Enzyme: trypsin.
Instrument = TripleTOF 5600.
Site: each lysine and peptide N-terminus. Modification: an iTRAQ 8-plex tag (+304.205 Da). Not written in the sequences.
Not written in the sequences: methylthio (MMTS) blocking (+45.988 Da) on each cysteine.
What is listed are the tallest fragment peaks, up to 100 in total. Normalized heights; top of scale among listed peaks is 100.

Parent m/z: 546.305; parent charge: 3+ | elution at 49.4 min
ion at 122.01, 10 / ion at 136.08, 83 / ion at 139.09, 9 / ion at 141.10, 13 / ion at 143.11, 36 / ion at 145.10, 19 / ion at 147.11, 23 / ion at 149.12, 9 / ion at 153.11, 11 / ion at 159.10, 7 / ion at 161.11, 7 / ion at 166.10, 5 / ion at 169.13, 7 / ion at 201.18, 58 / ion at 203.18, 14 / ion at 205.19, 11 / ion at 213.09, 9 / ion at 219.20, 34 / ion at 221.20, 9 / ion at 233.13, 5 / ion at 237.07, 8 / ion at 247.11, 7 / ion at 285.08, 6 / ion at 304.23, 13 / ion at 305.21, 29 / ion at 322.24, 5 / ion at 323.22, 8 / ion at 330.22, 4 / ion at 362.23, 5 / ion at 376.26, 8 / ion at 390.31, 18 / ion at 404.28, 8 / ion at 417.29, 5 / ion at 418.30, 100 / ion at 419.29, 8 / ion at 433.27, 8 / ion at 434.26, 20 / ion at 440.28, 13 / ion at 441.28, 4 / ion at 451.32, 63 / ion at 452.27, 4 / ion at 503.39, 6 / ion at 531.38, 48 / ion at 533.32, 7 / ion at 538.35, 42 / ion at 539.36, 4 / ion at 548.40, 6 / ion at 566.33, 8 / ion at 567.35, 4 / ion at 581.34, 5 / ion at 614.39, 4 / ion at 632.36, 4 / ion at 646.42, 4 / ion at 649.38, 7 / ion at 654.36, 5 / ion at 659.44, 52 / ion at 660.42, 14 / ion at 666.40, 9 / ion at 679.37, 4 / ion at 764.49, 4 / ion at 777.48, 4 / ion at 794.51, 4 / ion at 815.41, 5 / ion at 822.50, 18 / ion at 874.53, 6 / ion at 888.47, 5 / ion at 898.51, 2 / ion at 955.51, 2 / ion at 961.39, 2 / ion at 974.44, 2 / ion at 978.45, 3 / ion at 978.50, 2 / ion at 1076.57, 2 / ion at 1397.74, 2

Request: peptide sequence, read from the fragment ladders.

Given a precursor m/z of 546.305 and a charge of 3+, the neutral mass equals 1635.893 Da.

Series: y; read from: C-terminus; start: water plus a proton (19.018):
y1 451.32: +432.30 = K(+304.21)
y2 538.35: +87.03 = S
y3 666.40: +128.05 = Q
y4 815.41: +149.01 = C(+45.99)
Taking the last y ion from MH+ leaves 821.49 = an open gap

b series, reading in from the N-terminus, initial value a proton (1.007):
b1 418.30: +417.29 = L/I with the terminal +304.21
b2 531.38: +113.08 = L/I
b3 659.44: +128.06 = Q
b4 822.50: +163.06 = Y

The peptide in the match is LIQYCQSK, at 1635.894 Da by calculation. Telling L from I takes more than these masses.

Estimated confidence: 99%
Marked peaks:
* 418.30 = b1
* 136.08 = immonium Y
* 451.32 = y1
* 659.44 = b3
* 531.38 = b2
* 538.35 = y2
* 305.21 = whole tag
* 822.50 = b4
* 390.31 = a1
* 666.40 = y3
* 649.38 = y3-NH3
* 503.39 = a2
* 815.41 = y4
* 794.51 = a4
* 978.45 = y5